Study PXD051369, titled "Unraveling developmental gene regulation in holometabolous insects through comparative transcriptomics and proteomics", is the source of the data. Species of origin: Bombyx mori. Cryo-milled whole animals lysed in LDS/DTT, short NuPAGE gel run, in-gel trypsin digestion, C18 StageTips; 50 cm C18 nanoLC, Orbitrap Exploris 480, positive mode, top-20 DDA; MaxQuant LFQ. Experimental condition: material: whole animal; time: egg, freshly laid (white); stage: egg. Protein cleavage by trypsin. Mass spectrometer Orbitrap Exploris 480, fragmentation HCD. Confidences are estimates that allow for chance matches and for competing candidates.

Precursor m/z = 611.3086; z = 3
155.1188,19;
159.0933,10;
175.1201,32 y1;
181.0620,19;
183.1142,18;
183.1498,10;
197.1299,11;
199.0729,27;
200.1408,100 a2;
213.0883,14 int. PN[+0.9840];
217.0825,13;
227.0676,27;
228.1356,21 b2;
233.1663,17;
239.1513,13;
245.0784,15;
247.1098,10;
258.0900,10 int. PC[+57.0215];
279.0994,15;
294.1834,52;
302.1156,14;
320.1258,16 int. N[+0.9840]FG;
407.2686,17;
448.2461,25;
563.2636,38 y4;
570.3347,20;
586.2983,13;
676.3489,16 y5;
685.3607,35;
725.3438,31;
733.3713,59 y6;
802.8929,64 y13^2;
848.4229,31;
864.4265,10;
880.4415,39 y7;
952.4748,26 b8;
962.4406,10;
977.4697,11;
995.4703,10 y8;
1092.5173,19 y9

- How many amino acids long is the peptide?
  A total of 15 residues.

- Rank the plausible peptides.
  NIVRPC[+57.0215]PN[+0.9840]FGLDC[+57.0215]IR
Confidence: firm

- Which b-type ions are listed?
  b2 and b8.

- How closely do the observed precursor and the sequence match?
  The calculated value is m/z 611.3029, and the resulting error is +9.3 ppm.